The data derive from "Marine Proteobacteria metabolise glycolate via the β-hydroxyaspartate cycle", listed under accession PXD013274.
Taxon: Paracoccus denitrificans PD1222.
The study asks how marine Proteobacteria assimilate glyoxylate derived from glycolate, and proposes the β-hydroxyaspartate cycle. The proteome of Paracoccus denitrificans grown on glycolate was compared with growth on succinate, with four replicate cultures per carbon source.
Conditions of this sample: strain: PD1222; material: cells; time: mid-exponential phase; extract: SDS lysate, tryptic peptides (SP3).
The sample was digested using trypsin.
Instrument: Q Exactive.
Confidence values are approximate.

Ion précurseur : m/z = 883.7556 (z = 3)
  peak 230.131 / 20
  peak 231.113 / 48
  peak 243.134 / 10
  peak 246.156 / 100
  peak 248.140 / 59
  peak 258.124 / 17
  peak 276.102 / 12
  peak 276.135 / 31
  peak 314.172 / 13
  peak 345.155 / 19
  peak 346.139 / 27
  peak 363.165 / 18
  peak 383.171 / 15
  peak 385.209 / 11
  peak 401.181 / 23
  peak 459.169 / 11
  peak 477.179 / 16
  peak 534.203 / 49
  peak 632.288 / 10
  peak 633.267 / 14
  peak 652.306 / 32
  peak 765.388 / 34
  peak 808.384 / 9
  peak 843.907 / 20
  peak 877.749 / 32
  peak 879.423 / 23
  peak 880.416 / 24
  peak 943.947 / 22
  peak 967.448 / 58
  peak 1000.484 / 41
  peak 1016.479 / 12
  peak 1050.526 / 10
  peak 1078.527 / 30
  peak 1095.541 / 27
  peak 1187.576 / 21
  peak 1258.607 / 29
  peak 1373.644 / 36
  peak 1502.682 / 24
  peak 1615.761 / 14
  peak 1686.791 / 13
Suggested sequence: QFSMGVLEAALEDYKSDLGSFDAR
Probability: 99%
Other possibilities: none found
Elemental formula: C116H177N29O40S
Calculated monoisotopic mass: 2648.2428 Da
Precursor error: +0.8 ppm
Intensity explained: 88%
Bonds covered: 17 of 23
Source protein: GTP cyclohydrolase FolE2 (folE2, A1BA17)
Protein positions: 109-132
Measured neutral mass: 2648.245 Da
Order not shown by the fragments: Q1-F2, G5-V6, G19-D22, A23-R24
Ions assigned: {"243.134": "LE internal", "246.156": "y(2)", "248.140": "a(2)", "258.124": "b(2)-H2O", "276.102": "SMG internal", "276.135": "b(2)", "314.172": "LEA internal", "345.155": "b(3)-H2O", "346.139": "b(3)-NH3", "363.165": "b(3)", "385.209": "LEAA internal", "477.179": "b(4)-NH3", "534.203": "b(5)-NH3", "632.288": "b(6)-H2O", "633.267": "b(6)-NH3", "652.306": "y(6)", "765.388": "y(7)", "808.384": "y(14)^2+", "843.907": "y(15)^2+", "877.749": "prec-H2O^3+", "879.423": "y(16)^2+", "880.416": "y(8)", "943.947": "y(17)^2+", "967.448": "y(9)", "1000.484": "y(18)^2+", "1016.479": "b(10)-H2O", "1078.527": "y(20)^2+", "1095.541": "y(10)", "1187.576": "y(22)^2+", "1258.607": "y(11)", "1373.644": "y(12)", "1502.682": "y(13)", "1615.761": "y(14)", "1686.791": "y(15)"}